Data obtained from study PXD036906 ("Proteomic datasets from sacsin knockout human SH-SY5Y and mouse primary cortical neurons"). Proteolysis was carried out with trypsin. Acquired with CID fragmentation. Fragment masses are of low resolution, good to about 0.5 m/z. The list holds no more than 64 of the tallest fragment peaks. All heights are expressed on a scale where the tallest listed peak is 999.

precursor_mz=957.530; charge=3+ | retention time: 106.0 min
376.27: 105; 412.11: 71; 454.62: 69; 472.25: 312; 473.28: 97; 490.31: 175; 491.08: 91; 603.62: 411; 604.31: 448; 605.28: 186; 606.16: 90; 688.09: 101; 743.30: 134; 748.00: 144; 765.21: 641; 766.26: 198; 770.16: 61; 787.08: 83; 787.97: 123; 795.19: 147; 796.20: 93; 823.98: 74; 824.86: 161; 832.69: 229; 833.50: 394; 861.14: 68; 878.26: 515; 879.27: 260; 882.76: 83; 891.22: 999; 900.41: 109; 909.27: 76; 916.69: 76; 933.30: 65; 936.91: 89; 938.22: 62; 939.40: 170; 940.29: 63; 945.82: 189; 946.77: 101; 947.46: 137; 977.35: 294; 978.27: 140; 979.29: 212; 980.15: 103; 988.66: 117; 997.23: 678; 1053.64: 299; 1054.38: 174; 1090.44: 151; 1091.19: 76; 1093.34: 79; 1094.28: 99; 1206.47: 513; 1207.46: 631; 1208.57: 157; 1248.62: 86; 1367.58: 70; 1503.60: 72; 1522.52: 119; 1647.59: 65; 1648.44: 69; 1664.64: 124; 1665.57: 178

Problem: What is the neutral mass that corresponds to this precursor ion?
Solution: 2869.568 Da, where the mass equals 3 times (m/z − 1.00728).

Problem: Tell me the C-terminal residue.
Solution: Lysine, K.

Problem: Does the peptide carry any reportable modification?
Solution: Yes: a TMT 6/10/11-plex tag on the N-terminus, carbamidomethylation on C18 and a TMT 6/10/11-plex tag on K21.

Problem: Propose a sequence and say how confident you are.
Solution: [TMT6plex]-EIPPELANLPSLNYLVLC[Carbamidomethyl]DNK[TMT6plex]
Certainty: secure

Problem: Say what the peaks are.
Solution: 891.22 is b14(2+), 997.23 is b16(2+), 765.21 is y4, 878.26 is y5, 1206.47 is b9, 603.62 is b9(2+), 472.25 is b2 or y2-H2O, 1053.64 is b17(2+), 977.35 is y6, 879.27 is y5 iso1, 832.69 is y12(2+), 979.29 is b7, 766.26 is y4 iso1, 490.31 is y2, 1090.44 is y7, 795.19 is b5, 978.27 is y6 iso1, 947.46 is b15(2+), 743.30 is b12-H2O(2+), 1664.64 is y12, 376.27 is y1, 980.15 is b7 iso1, 796.20 is b5 iso1, 1093.34 is b8, 823.98 is y12-H2O(2+), 1503.60 is b12, 1367.58 is y9, 454.62 is b6(2+), 1648.44 is y12-NH3 iso1, 861.14 is y5-NH3, 1647.59 is y12-NH3

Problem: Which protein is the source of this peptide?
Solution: Leucine-rich repeat-containing protein 58 (Lrrc58, Q3UGP9), residues 175 to 195.